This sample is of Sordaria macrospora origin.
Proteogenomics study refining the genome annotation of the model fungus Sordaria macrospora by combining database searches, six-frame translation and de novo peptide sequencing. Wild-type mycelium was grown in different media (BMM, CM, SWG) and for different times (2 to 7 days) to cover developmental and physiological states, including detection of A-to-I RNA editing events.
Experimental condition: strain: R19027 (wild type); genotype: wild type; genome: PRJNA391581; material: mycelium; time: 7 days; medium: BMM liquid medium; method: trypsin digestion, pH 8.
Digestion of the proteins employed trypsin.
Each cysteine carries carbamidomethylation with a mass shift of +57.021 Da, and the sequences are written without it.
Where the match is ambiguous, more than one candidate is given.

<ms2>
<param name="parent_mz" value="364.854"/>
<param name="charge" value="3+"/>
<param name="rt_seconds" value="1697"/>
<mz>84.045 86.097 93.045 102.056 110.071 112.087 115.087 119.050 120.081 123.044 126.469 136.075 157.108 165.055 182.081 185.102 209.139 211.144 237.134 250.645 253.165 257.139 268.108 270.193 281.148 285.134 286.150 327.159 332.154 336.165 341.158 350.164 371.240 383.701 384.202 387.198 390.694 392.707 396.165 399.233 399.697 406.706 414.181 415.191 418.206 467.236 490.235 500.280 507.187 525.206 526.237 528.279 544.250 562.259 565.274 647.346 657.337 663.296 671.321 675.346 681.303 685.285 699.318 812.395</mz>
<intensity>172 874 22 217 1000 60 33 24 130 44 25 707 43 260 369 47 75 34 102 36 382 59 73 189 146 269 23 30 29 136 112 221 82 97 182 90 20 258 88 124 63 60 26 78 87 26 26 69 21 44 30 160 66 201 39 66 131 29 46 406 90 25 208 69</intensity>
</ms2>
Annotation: 182.081 y1 +Y; 281.148 y2 +V; 418.206 y3 +H; 565.274 y4 +F; 490.235 y7++ +REE; 327.159 y7+++; 270.193 b2 +LR; 399.233 b3 +E; 528.279 b4 +E; 675.346 b5 +F; 812.395 b6 +H; 406.706 b6++; 253.165 b2-NH3; 657.337 b5-H2O; 371.240 a3; 500.280 a4; 647.346 a5; 209.139 int. HV-CO; 237.134 int. HV; 257.139 int. FH-CO; 285.134 int. FH; 286.150 int. RE; 384.202 int. FHV; 415.191 int. REE; 562.259 int. REEF; 84.045 immonium E-H2O; 86.097 immonium L/I; 102.056 immonium E; 110.071 immonium H; 112.087 immonium R-NH3; 120.081 immonium F; 136.075 immonium Y
Best match: LREEFHVY
Match confidence: near certain, 99%
PTMs: none | Matched intensity: 74% | Bonds covered: 7 of 7 | Taxon: Sordaria macrospora | Precursor neutral mass: 1091.540 Da | Termini: one end was not made by the enzyme